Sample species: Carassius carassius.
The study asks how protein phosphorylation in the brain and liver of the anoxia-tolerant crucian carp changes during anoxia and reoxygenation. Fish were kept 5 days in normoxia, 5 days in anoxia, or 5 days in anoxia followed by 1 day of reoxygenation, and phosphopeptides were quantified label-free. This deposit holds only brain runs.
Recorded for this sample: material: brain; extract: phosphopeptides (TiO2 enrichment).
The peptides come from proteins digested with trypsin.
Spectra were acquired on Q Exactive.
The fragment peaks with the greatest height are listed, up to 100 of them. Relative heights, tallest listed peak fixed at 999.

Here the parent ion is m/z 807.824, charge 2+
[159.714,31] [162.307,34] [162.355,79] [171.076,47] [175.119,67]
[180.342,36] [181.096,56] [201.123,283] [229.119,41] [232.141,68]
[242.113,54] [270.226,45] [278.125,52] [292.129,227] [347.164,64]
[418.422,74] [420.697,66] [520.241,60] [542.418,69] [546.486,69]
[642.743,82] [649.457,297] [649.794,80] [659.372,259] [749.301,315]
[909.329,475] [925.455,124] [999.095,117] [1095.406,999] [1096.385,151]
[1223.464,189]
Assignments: 175.119 -> y1; 749.301 -> y6; 909.329 -> y7; 1095.406 -> y8; 1223.464 -> y9; 229.119 -> b2; 520.241 -> b4; 201.123 -> a2; 292.129 -> int. YQ
Peptide candidates: {"DIYQWC[+57.0215]GNEC[+57.0215]NR": 0.99}
Mods: carbamidomethylation on C6 and carbamidomethylation on C10 | Molecular formula: C66H95N21O23S2 | Theoretical neutral mass: 1613.6351 Da | Matched intensity: 58% | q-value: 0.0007 | Protein: Macrophage-capping protein (LOC113050662, A0A6P6KCQ1) | Protein positions: 167-178 | Precursor neutral mass: 1613.633 Da | Order not fixed by the main ion series: D1-I2, G7-N11